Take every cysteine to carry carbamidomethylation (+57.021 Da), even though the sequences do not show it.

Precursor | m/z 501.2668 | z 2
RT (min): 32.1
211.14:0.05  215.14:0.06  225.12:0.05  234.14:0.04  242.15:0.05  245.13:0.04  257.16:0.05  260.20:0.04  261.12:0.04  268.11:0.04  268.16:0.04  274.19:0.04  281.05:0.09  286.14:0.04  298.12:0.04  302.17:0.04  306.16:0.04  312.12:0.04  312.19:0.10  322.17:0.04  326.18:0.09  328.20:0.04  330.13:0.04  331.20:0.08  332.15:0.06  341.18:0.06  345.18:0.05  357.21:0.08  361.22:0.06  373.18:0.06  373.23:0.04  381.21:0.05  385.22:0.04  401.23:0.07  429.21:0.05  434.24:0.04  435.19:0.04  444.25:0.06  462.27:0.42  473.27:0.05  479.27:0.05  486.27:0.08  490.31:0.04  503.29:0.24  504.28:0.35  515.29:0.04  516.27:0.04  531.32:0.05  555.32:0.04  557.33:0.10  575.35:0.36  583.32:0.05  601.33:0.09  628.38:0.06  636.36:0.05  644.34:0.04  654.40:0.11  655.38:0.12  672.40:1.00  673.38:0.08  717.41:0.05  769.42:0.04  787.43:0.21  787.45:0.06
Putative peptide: VDDPLTSVR - 0.99
PTMs: none
Elemental formula: C42H72N12O16
Explained intensity: 47%
Backbone bonds with an ion: 6 of 8
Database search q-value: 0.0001
Residues the ladder does not order: V1-D2, V8-R9
Peak assignments:
211.14:0.05[internal PL]  215.14:0.06[internal LT]  225.12:0.05[unknown]  234.14:0.04[unknown]  242.15:0.05[unknown]  245.13:0.04[unknown]  257.16:0.05[y2-NH3]  260.20:0.04[unknown]  261.12:0.04[unknown]  268.11:0.04[unknown]  268.16:0.04[unknown]  274.19:0.04[y2]  281.05:0.09[unknown]  286.14:0.04[unknown]  298.12:0.04[unknown]  302.17:0.04[internal LTS]  306.16:0.04[unknown]  312.12:0.04[b3-H2O]  312.19:0.10[internal PLT]  322.17:0.04[unknown]  326.18:0.09[unknown]  328.20:0.04[unknown]  330.13:0.04[b3]  331.20:0.08[unknown]  332.15:0.06[unknown]  341.18:0.06[unknown]  345.18:0.05[unknown]  357.21:0.08[unknown]  361.22:0.06[y3]  373.18:0.06[unknown]  373.23:0.04[unknown]  381.21:0.05[unknown]  385.22:0.04[unknown]  401.23:0.07[unknown]  429.21:0.05[unknown]  434.24:0.04[unknown]  435.19:0.04[unknown]  444.25:0.06[unknown]  462.27:0.42[y4]  473.27:0.05[unknown]  479.27:0.05[unknown]  486.27:0.08[unknown]  490.31:0.04[unknown]  503.29:0.24[unknown]  504.28:0.35[unknown]  515.29:0.04[unknown]  516.27:0.04[unknown]  531.32:0.05[unknown]  555.32:0.04[unknown]  557.33:0.10[unknown]  575.35:0.36[y5]  583.32:0.05[unknown]  601.33:0.09[unknown]  628.38:0.06[unknown]  636.36:0.05[unknown]  644.34:0.04[unknown]  654.40:0.11[y6-H2O]  655.38:0.12[y6-NH3]  672.40:1.00[y6]  673.38:0.08[unknown]  717.41:0.05[unknown]  769.42:0.04[y7-H2O]  787.43:0.21[y7]  787.45:0.06[unknown]

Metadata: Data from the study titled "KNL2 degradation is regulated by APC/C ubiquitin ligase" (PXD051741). The sample comes from Arabidopsis thaliana. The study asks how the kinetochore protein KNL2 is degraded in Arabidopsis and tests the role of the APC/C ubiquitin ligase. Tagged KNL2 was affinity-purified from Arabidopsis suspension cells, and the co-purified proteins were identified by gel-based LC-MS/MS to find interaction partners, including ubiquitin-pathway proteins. Proteins were proteolysed with trypsin. Acquired on maXis.